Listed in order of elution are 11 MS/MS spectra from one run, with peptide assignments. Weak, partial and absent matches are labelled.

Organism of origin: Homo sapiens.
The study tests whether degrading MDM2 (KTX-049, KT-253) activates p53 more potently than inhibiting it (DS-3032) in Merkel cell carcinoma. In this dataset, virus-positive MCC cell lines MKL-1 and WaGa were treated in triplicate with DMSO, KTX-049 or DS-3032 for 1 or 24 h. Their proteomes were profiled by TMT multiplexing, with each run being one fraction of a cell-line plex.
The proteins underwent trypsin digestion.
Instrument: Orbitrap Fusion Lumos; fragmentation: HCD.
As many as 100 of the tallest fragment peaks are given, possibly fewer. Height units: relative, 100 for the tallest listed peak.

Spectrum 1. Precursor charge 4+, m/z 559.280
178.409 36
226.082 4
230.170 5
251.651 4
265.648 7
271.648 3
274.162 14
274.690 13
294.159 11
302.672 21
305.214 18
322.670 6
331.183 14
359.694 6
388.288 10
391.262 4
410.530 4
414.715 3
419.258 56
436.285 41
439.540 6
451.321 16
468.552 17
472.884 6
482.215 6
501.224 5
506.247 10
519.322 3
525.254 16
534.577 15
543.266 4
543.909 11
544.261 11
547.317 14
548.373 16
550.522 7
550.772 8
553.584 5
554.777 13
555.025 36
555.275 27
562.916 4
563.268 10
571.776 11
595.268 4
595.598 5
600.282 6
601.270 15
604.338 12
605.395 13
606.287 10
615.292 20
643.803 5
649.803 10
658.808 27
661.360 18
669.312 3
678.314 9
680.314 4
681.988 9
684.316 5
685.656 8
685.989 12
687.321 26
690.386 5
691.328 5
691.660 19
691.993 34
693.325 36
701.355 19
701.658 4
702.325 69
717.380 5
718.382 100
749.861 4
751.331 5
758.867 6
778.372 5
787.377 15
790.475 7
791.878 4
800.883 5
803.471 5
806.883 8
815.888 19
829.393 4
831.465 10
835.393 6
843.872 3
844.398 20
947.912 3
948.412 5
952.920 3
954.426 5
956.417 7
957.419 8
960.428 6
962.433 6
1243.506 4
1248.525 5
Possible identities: {"[+304.2071]-NQGGGLSSSGAGEGQGPK[+304.2071], carrying a calcium ion in place of two protons (+37.947 Da) at an undetermined site": "strong, 90%"}
Matched peaks:
274.690: y2(2+)
305.214: tag ion
391.262: a1
419.258: b1
451.321: y1
519.322: a2
543.266: y8(2+)
547.317: b2
548.373: y2
554.777: p-H2O(4+)
555.025: p-NH3(4+)
555.275: p-NH3(4+) iso1
563.268: y9-NH3(2+)
571.776: y9(2+)
604.338: b3
605.395: y3
606.287: y10-H2O(2+)
615.292: y10(2+)
649.803: y11-H2O(2+)
658.808: y11(2+)
661.360: b4
690.386: a5
693.325: y12-H2O(2+)
701.355: b5-NH3
702.325: y12(2+)
718.382: b5
749.861: y13-H2O(2+)
758.867: y13(2+)
778.372: y14-H2O(2+)
787.377: y14(2+)
790.475: y5
803.471: a6
806.883: y15-H2O(2+)
815.888: y15(2+)
831.465: b6
835.393: y16-H2O(2+)
844.398: y16(2+)

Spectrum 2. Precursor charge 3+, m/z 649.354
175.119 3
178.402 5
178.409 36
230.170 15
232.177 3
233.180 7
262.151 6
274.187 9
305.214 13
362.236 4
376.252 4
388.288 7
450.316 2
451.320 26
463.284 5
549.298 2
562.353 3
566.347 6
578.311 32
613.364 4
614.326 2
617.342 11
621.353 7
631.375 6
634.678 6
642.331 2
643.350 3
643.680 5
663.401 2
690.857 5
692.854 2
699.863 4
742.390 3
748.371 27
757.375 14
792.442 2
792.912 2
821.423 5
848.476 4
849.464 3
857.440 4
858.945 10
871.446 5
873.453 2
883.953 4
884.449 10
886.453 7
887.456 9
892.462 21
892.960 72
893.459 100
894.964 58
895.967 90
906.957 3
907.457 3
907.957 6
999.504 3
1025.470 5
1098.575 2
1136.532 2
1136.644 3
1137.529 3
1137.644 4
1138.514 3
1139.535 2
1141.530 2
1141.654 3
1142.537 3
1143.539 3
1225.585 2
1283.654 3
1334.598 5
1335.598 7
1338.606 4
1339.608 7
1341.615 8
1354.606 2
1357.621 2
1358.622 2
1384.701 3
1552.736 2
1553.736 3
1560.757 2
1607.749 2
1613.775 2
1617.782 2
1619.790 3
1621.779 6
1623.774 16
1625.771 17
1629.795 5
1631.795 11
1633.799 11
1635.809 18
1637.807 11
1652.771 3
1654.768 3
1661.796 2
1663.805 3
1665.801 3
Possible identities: {"[+304.2071]-GTVTGQVQGPEDK[+304.2071] and a sodium ion in place of a proton (+21.982 Da), position not fixed by the fragments": "weak, 40%"}
Matched peaks:
305.214: tag ion
362.236: b1
451.320: y1
463.284: b2
562.353: b3
566.347: y2
642.331: y9(2+)
643.350: p-H2O(3+)
643.680: p-NH3(3+)
663.401: b4
692.854: y10(2+)
742.390: y11(2+)
792.912: y12(2+)
848.476: b6
871.446: y5
999.504: y6
1098.575: y7
1283.654: y9
1384.701: y10

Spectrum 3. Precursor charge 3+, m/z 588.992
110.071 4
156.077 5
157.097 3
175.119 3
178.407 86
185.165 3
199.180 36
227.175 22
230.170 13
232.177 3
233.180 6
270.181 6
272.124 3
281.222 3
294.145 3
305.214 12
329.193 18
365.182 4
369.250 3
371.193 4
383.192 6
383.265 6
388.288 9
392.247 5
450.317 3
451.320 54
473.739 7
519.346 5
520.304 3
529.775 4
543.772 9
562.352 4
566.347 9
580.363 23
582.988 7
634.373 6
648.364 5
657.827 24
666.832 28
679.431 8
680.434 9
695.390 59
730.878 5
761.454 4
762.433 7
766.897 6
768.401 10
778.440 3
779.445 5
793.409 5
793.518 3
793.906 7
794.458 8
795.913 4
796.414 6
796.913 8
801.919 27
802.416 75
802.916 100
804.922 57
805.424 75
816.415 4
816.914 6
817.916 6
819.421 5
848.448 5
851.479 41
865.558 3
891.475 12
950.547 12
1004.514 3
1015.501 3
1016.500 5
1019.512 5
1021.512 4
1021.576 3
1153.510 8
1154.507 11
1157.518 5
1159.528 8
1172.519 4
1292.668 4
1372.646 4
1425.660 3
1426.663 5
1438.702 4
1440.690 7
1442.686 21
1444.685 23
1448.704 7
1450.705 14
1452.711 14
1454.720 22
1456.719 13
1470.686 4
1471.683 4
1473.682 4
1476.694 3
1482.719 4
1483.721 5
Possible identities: {"[+304.2071]-SQQLSSELDK[+304.2071] with a sodium ion in place of a proton (+21.982 Da) (unlocalised)": "weak, 40%"}
Matched peaks:
305.214: tag ion
392.247: b1
451.320: y1
520.304: b2
566.347: y2
582.988: p-H2O(3+)
648.364: b3
679.431: y3
761.454: b4
1004.514: y6

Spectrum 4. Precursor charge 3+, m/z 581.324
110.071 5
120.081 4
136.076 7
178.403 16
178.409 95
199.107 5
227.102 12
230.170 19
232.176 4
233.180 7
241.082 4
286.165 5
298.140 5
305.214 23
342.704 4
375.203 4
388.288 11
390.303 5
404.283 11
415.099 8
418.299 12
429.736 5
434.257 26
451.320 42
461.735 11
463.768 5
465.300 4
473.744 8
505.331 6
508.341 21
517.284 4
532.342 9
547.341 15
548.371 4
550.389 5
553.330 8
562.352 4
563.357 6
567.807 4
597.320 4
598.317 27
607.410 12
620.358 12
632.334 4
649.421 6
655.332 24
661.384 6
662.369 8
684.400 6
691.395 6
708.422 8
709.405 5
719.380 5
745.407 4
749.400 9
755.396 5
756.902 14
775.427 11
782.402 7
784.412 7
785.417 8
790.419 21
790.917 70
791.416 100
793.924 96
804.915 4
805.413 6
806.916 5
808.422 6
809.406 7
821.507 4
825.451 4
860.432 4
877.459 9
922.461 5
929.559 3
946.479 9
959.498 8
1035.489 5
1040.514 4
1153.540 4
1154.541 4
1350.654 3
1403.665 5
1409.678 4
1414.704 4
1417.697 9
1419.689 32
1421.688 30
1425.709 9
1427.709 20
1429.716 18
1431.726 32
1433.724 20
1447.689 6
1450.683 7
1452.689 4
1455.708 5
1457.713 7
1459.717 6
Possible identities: {"[+304.2071]-LEHVVEEEK[+304.2071], carrying a sodium ion in place of a proton (+21.982 Da) at an undetermined site": "weak, 40%"}
Matched peaks:
110.071: H immonium
305.214: tag ion
342.704: b3(2+)
390.303: a1
418.299: b1
451.320: y1
517.284: b6(2+)
547.341: b2
562.352: y2-H2O
598.317: y7(2+)
684.400: b3
691.395: y3-H2O
709.405: y3
860.432: y4
959.498: y5

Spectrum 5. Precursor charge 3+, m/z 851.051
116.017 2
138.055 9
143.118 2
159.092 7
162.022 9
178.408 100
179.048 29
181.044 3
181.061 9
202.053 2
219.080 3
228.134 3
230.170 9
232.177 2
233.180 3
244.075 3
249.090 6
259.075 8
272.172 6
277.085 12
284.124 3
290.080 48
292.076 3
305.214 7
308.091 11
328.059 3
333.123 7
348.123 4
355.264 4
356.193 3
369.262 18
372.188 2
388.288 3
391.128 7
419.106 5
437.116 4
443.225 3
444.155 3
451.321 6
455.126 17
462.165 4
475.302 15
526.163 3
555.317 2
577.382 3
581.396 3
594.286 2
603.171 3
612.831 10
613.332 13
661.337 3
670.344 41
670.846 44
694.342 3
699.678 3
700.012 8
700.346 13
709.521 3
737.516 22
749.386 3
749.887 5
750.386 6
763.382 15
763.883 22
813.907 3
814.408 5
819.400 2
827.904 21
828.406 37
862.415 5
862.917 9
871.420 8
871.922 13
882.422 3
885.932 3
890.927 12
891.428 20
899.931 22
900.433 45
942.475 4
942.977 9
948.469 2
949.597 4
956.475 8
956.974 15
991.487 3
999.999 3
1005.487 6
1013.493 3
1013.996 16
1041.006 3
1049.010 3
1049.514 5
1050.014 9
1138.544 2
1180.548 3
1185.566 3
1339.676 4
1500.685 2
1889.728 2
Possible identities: {"[+304.2071]-K[+304.2071]PDC[+57.0215]DDWESGLNAM[+15.9949]EC[+57.0215]": "very strong, 99%"}
Mods: a TMTpro tag on the N-terminus, a TMTpro tag on K1, carbamidomethylation on C4, oxidation on M14 and carbamidomethylation on C16; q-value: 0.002; Residues whose order the peaks leave open: P2-D3
Matched peaks:
159.092: W immonium
179.048: y1
290.080: y2-H2O
305.214: tag ion
308.091: y2
333.123: int. NAM[+15.9949]
348.123: int. AM[+15.9949]E
356.193: int. GLNA
369.262: b1(2+)
372.188: int. SGLN
391.128: y3-CH4SO
437.116: y3-H2O
455.126: y3
462.165: y4-CH4SO
475.302: b3(2+)
526.163: y4
555.317: b4(2+)
603.171: int. PDC[+57.0215]DD
612.831: b5(2+)
613.332: b5(2+) iso1
661.337: b6-H2O(2+)
670.344: b6(2+)
670.846: b6(2+) iso1
709.521: a1
737.516: b1
763.382: b7(2+)
763.883: b7(2+) iso1
827.904: b8(2+)
828.406: b8(2+) iso1
862.415: b9-H2O(2+)
862.917: b9-H2O(2+) iso1
871.420: b9(2+)
871.922: b9(2+) iso1
890.927: b10-H2O(2+)
891.428: b10-H2O(2+) iso1
899.931: b10(2+)
900.433: b10(2+) iso1
949.597: b3
956.475: b11(2+)
956.974: b11(2+) iso1
1013.493: b12(2+)
1049.010: b13(2+)
1049.514: b13(2+) iso1
1050.014: b13(2+) iso2
1339.676: b6

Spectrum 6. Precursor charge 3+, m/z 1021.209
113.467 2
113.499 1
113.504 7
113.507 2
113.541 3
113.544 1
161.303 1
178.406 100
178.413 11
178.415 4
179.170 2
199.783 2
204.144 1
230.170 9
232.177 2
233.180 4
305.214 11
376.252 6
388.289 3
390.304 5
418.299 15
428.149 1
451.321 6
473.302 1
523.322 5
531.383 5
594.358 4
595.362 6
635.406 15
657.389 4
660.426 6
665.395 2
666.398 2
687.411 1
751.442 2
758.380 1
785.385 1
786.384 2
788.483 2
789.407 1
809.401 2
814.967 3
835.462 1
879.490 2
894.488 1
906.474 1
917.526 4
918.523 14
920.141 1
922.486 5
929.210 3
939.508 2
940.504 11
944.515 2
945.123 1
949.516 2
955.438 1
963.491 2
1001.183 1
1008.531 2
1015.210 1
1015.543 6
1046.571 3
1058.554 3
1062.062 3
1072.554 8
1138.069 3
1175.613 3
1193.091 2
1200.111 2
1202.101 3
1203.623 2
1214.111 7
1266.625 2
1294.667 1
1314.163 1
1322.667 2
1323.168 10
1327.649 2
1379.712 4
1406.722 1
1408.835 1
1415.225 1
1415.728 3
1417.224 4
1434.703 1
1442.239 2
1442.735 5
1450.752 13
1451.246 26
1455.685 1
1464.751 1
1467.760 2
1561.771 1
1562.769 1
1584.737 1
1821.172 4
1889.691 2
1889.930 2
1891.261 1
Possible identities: {"[+304.2071]-ILEQEEEEEQAGK[+304.2071]PGEPSK[+304.2071] with a sodium ion in place of a proton (+21.982 Da) (unlocalised)": "strong, 90%"}
Matched peaks:
305.214: tag ion
390.304: a1
418.299: b1
451.321: y1
531.383: b2
635.406: y3
660.426: b3
788.483: b4
814.967: y10(2+)
879.490: y11(2+)
917.526: b5
922.486: y6-H2O
940.504: y6
1008.531: y13(2+)
1015.210: p-H2O(3+)
1015.543: p-NH3(3+)
1046.571: b6
1175.613: b7
1193.091: y16-NH3(2+)
1214.111: b16(2+)
1314.163: y18-NH3(2+)
1322.667: y18(2+)
1561.771: b10
1562.769: b10 iso1

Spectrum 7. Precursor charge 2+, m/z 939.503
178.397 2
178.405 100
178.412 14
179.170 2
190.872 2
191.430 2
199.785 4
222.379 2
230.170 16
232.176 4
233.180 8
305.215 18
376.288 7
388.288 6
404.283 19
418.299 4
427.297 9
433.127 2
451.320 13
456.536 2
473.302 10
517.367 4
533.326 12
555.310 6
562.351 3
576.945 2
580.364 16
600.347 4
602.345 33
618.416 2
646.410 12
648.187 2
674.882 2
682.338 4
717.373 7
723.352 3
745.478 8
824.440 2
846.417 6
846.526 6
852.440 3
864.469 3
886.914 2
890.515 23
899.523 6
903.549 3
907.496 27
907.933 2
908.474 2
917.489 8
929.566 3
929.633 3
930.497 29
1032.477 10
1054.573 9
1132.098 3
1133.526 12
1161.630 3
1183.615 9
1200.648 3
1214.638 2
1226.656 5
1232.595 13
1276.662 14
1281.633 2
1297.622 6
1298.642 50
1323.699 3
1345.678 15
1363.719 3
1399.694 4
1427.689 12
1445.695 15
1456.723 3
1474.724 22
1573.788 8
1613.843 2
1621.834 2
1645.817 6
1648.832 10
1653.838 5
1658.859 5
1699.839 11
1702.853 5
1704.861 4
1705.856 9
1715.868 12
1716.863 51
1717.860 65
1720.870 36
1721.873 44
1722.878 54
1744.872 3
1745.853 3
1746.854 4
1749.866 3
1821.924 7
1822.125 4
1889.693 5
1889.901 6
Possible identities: {"[+304.2071]-VELVTGEEDEK[+304.2071] + a sodium ion in place of a proton (+21.982 Da) (site open)": "strong, 90%"}
Matched peaks:
305.215: tag ion
376.288: a1
404.283: b1
451.320: y1
533.326: b2
562.351: y2-H2O
580.364: y2
618.416: a3
646.410: b3
745.478: b4
824.440: y4
846.526: b5
903.549: b6
930.497: p-H2O(2+)
1032.477: y6
1054.573: b7
1133.526: y7
1183.615: b8
1232.595: y8
1298.642: b9
1345.678: y9
1399.694: a10
1427.689: b10
1456.723: y10-H2O
1474.724: y10

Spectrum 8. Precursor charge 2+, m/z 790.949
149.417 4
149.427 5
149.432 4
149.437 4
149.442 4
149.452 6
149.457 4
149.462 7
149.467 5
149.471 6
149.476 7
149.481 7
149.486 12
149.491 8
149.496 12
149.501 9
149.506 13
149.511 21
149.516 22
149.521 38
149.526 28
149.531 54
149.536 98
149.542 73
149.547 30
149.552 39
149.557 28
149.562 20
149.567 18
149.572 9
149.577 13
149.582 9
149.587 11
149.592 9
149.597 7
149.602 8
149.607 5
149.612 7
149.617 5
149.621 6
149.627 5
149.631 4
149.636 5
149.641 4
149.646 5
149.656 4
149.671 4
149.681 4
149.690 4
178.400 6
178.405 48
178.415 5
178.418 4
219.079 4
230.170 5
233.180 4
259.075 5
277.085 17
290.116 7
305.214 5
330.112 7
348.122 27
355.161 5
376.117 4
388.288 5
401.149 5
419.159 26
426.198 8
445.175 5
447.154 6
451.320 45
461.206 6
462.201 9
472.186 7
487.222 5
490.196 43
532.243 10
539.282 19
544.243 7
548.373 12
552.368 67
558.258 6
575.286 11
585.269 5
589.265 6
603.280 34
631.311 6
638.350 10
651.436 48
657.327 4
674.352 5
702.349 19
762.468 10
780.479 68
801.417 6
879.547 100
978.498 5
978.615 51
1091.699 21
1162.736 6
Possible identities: {"AAM[+15.9949]EALVVEVTK[+304.2071]": "very strong, 99%"}
Mods: oxidation on M3 and a TMTpro tag on K12; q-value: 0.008; Residues whose order the peaks leave open: A1-M3
Matched peaks:
290.116: b3
305.214: tag ion
330.112: int. AM[+15.9949]E-H2O
348.122: int. AM[+15.9949]E
355.161: b4-CH4SO
401.149: b4-H2O
419.159: b4
426.198: b5-CH4SO
451.320: y1
461.206: int. M[+15.9949]EAL
462.201: a5
472.186: b5-H2O
490.196: b5
539.282: b6-CH4SO
552.368: y2
575.286: a6
585.269: b6-H2O
603.280: b6
638.350: b7-CH4SO
651.436: y3
674.352: a7
702.349: b7
762.468: y4-H2O
780.479: y4
801.417: b8
879.547: y5
978.615: y6
1091.699: y7
1162.736: y8

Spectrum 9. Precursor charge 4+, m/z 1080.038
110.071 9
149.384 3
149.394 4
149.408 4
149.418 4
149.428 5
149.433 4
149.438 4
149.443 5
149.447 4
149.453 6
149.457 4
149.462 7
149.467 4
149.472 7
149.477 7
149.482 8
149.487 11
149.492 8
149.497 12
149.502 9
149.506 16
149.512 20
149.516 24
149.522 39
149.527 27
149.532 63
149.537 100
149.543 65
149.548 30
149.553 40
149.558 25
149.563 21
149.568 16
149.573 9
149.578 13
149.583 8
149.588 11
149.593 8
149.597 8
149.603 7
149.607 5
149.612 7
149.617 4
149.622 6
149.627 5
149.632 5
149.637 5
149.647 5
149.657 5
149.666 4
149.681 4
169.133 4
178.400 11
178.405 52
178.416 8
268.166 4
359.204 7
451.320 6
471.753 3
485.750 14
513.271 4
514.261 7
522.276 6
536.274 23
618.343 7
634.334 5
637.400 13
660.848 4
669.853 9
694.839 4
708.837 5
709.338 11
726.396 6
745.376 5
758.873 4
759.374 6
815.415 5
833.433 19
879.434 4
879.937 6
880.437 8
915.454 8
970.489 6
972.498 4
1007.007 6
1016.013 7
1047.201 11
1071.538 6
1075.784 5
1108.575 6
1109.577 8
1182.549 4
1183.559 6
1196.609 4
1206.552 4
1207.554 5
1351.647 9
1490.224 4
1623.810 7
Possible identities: {"[+304.2071]-TPDTNHTPVALYPDSDLEK[+304.2071]EEEESEEDWK[+304.2071] isolated at M+1": "strong, 90%"}
Mods: a TMTpro tag on the N-terminus, a TMTpro tag on K19 and a TMTpro tag on K29; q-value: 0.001; Residues whose order the peaks leave open: T1-D3, T4-N5, P8-V9, P13-D27
Matched peaks:
110.071: H immonium
451.320: y1
485.750: b6(2+)
536.274: b7(2+)
618.343: b3
634.334: b9(2+)
637.400: y2
660.848: b10-H2O(2+)
669.853: b10(2+)
726.396: b11(2+)
815.415: b5-H2O
833.433: b5
970.489: b6
1071.538: b7
1351.647: y17(2+)

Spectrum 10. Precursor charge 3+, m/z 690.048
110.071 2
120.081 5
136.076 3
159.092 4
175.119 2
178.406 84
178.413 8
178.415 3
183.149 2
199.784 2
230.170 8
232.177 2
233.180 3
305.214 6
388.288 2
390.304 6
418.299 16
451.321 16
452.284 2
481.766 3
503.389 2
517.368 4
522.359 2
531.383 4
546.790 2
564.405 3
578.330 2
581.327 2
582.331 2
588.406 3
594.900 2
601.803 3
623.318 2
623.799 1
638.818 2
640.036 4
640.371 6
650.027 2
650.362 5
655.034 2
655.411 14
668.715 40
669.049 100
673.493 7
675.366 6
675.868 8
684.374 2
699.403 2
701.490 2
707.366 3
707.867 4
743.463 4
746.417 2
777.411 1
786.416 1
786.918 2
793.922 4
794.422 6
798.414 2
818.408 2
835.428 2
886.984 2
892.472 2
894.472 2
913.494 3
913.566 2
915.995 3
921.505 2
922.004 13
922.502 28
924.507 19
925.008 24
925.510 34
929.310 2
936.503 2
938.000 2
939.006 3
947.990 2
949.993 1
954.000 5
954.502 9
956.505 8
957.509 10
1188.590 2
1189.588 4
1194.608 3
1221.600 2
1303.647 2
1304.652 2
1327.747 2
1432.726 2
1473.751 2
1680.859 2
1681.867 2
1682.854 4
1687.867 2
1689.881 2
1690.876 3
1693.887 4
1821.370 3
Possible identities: {"[+304.2071]-IIGIM[+15.9949]EEVADGFK[+304.2071], carrying a sodium ion in place of a proton (+21.982 Da) at an undetermined site": "weak, 40%"}
Matched peaks:
120.081: F immonium
305.214: tag ion
390.304: a1
418.299: b1
451.321: y1
481.766: y6(2+)
503.389: a2
531.383: b2
588.406: b3
601.803: y8-H2O(2+)
655.411: y3
668.715: p-CH4SO(3+)
673.493: a4
684.374: p-NH3(3+)
701.490: b4
913.566: b6-CH4SO
1303.647: y9-CH4SO
1304.652: y9-CH4SO iso1
1473.751: y11-CH4SO

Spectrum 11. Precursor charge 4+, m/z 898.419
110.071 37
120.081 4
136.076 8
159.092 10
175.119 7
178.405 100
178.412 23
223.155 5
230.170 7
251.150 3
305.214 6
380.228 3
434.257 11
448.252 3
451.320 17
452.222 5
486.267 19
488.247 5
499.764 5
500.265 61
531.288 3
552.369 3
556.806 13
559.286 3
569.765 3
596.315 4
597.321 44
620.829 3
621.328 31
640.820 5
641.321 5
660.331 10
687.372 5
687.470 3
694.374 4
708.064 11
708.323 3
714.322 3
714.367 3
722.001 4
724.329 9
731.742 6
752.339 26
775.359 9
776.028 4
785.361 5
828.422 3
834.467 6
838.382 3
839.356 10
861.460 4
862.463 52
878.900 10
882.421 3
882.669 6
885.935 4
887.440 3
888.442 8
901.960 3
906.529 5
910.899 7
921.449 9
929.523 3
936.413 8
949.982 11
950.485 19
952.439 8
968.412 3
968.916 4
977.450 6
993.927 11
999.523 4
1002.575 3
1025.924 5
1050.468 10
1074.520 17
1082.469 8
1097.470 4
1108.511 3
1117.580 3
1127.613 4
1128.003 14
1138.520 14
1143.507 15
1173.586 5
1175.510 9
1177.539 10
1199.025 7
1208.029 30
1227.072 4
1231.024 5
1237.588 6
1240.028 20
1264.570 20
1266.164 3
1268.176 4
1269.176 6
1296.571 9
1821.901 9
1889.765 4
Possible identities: not identified